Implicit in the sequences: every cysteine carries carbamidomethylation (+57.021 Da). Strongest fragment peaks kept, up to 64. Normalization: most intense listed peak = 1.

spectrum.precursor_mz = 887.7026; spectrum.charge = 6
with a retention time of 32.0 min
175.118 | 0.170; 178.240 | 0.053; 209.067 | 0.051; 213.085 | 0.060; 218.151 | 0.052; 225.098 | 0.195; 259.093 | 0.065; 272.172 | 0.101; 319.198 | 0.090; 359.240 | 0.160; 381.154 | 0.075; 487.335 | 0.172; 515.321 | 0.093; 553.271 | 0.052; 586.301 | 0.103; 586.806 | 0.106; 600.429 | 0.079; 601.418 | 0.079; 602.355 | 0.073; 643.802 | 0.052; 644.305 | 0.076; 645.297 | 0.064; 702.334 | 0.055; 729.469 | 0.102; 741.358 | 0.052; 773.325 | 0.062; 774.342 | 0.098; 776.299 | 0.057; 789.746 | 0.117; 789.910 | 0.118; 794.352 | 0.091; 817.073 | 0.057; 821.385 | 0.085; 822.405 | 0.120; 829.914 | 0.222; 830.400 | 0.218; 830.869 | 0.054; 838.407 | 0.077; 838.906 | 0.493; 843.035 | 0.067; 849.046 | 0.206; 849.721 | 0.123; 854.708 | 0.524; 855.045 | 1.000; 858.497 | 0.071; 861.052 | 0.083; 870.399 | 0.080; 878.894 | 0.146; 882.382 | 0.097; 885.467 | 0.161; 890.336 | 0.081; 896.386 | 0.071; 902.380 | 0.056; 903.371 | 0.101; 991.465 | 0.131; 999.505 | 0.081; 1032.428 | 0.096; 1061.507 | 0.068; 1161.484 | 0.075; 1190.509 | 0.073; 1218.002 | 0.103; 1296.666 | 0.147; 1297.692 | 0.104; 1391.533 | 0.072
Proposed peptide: unassigned

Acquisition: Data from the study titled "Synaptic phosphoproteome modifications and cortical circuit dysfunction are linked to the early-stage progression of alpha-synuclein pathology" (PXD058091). Organism: Mus musculus. Recorded for this sample: strain: C57; material: sensorimotor cortex homogenate; treatment: monomeric alpha-synuclein (control); time: 3 months post-injection; extract: phosphopeptide enrichment (PolyMAC). Peptides were generated by digestion with trypsin. Run on Orbitrap Fusion Lumos, fragmented with HCD.